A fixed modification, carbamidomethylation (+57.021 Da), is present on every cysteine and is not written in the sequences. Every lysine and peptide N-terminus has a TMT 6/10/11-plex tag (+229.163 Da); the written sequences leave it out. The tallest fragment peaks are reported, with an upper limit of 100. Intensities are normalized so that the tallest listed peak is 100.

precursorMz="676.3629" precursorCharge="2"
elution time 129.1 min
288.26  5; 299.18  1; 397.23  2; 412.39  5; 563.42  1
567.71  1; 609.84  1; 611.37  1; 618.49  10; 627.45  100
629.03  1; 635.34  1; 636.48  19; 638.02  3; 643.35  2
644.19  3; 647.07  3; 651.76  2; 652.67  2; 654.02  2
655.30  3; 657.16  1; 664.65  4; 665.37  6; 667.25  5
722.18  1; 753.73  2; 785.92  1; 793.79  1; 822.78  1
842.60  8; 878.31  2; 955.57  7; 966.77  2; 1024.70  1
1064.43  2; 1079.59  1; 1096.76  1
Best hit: S[Phospho]LPGSALELR (almost certain, 99%)
Formula: C53[13C]4H100N14[15N]O20P; Theoretical neutral mass: 1350.7111 Da; Source protein: Liprin-alpha-3 (Ppfia3, P60469); Taxon: Mus musculus
Fragment ions:
627.45	precursor-H3PO4++
636.48	a4+
842.60	y8+
955.57	y9+
412.39	b2-H3PO4+
288.26	y2+
1064.43	b8+
1079.59	b9-H3PO4+

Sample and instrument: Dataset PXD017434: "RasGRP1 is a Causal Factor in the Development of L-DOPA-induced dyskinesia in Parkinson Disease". Taxon: Mus musculus. Experimental condition: material: striatum; treatment: L-DOPA; extract: phosphopeptide enrichment (Fe-NTA). The digestion used trypsin. Acquisition details: instrument Orbitrap Fusion, fragmentation CID. Low-resolution MS/MS; allow 0.5 m/z on fragment masses.